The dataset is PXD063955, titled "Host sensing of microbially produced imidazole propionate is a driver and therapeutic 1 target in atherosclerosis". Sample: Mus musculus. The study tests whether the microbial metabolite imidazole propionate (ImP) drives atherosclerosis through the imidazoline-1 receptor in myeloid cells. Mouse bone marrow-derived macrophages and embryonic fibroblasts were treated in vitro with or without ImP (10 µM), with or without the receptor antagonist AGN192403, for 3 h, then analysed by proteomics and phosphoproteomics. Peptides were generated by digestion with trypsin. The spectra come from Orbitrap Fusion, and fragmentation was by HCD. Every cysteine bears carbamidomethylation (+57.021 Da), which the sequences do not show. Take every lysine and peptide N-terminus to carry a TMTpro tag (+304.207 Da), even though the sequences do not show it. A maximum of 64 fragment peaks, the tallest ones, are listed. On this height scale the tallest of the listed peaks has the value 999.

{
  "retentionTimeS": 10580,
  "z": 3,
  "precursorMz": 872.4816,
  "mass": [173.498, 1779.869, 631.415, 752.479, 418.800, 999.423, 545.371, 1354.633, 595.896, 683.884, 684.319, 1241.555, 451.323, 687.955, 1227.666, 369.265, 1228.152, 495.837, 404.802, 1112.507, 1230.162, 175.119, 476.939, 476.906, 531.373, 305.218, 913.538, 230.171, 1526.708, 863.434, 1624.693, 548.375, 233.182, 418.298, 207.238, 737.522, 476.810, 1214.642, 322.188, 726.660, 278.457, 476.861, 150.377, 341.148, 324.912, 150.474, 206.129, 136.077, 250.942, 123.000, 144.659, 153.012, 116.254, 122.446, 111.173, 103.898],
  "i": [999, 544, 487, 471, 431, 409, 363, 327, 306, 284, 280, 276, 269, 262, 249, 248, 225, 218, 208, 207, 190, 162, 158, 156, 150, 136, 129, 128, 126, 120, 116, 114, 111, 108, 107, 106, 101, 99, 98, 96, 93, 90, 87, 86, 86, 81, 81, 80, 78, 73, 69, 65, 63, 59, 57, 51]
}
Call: KVPGVTAIELGEETCTFR (confidence 99%)
Elemental formula: C103[13C]14H193N25[15N]4O35S; Explained intensity: 51%; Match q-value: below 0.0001; Protein: RNA-binding protein FXR2 (Fxr2, Q9WVR4); Location: 256-273; Protein's organism: Mus musculus; Measured neutral mass: 2614.423 Da; Order taken from the database: P3-G4, G11-E13, T14-T16
Fragment matches:
175.12: y1
322.19: y2
684.32: y5
999.42: y8
1112.51: y9
1241.56: y10
1354.63: y11
1526.71: y13
1779.87: y16
737.52: b1
369.27: b1^2
418.80: b2^2
495.84: b4^2
545.37: b5^2
595.90: b6^2
631.42: b7^2
687.96: b8^2
752.48: b9^2
305.22: cleaved tag